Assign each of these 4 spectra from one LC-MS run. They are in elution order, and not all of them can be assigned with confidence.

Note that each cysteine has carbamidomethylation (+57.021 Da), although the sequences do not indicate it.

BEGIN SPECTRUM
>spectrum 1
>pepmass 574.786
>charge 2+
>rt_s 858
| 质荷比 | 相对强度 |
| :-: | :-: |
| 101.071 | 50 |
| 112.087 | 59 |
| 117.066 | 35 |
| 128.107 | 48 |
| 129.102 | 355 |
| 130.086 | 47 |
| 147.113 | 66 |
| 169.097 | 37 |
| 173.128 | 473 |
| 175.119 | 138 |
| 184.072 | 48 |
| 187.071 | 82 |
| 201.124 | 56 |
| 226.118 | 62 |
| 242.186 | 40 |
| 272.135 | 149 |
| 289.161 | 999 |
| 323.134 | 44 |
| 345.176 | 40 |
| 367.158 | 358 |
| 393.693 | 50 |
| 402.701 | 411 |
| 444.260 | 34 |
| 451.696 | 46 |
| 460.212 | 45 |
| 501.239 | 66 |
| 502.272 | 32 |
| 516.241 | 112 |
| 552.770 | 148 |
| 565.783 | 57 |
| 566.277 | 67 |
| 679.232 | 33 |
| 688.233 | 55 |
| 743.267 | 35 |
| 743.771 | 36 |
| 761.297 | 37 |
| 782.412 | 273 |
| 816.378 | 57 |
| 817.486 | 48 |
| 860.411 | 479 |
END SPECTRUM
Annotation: 175.12 is y1, 289.16 is y2, 501.24 is y4, 782.41 is y7, 460.21 is y8^2+, 367.16 is b3, 860.41 is b8, 272.14 is y2-NH3, 451.70 is y8-NH3^2+, 565.78 is parent-H2O^2+, 566.28 is parent-NH3^2+, 169.10 is int PA, 112.09 is immonium R-NH3
First choice: TKDPAIPDNR + a sodium ion in place of a proton (+21.982 Da) (site open)
P(correct): 0.90

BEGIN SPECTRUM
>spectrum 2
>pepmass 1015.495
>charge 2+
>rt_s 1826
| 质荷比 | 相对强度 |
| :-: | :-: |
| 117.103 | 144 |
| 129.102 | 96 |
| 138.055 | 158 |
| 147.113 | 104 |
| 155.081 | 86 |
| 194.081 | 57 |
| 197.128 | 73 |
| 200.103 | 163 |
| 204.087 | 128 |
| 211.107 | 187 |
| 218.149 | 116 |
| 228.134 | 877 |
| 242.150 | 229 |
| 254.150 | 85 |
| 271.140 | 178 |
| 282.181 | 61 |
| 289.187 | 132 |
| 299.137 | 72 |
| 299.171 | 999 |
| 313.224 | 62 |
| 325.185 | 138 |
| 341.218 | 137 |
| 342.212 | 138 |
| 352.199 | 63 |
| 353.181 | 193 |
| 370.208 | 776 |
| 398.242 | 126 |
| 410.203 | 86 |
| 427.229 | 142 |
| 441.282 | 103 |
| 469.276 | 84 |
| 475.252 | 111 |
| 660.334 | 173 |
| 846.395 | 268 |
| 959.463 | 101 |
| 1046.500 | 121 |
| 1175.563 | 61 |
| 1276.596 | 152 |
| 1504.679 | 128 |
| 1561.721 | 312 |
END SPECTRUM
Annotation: 147.11 is y1, 218.15 is y2, 289.19 is y3, 475.25 is y5, 660.33 is y7, 846.40 is y9, 1046.50 is y11, 1175.56 is y12, 1276.60 is y13, 1504.68 is y15, 1561.72 is y16, 228.13 is b2, 299.17 is b3, 370.21 is b4, 469.28 is b5, 129.10 is y1-H2O, 211.11 is b2-NH3, 352.20 is b4-H2O, 353.18 is b4-NH3, 342.21 is a4, 441.28 is a5, 155.08 is int GP, 200.10 is int QA, 242.15 is int AAV, 254.15 is int VGP, 271.14 is int QAA, 325.19 is int AVGP
First choice: VQAAVGPMTESLGEGQGQ[Deamidated]AAK
P(correct): 0.95
Mods: deamidation on Q18
Intensity explained: 82%

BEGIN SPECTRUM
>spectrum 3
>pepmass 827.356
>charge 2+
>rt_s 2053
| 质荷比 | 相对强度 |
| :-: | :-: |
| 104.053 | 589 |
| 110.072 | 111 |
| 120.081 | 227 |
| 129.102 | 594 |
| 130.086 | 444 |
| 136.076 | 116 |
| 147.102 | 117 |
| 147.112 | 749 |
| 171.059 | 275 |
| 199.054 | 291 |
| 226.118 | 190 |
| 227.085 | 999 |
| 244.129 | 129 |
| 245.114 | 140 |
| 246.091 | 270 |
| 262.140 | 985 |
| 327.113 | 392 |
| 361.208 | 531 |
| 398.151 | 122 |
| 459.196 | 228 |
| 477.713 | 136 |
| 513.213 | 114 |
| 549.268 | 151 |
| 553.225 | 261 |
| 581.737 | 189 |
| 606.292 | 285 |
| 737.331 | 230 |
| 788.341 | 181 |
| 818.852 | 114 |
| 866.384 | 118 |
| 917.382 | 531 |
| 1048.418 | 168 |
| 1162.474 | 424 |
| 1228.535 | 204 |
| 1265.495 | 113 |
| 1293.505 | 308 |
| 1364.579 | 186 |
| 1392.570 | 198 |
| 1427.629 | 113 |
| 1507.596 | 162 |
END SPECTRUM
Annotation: nothing assigned
First choice: no reliable match

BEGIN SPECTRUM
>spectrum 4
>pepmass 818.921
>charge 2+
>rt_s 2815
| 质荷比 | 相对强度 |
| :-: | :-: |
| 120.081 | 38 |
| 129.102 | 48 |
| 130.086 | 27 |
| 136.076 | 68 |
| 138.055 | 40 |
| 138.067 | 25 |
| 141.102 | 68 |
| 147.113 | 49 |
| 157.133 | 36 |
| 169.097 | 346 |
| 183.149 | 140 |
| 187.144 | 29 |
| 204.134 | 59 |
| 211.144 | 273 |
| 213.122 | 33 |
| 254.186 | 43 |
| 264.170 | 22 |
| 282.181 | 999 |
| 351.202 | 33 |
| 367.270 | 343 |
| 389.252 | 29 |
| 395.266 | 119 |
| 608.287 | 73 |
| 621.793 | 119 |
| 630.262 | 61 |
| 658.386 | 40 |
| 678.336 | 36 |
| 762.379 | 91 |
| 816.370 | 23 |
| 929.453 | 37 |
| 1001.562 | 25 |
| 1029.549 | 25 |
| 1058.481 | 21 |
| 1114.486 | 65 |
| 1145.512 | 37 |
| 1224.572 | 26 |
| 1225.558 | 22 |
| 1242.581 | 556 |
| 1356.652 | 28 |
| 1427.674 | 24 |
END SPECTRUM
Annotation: nothing assigned
First choice: unassigned

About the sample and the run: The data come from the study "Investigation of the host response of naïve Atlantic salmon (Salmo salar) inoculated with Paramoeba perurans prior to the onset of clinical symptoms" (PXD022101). The sample was sourced from Salmo salar. Naive Atlantic salmon were challenged with the amoeba Paramoeba perurans, the cause of amoebic gill disease, and gill and serum were sampled from unchallenged controls and at 2, 3, 4, 7, 9, 11 and 14 days post-inoculation (four fish per timepoint). Label-free proteomics compared each timepoint with naive controls to characterise the early host immune response. This deposit holds serum runs only. Conditions of this sample: material: blood serum. The sample was digested using trypsin. Instrument: Q Exactive (fragmentation by HCD).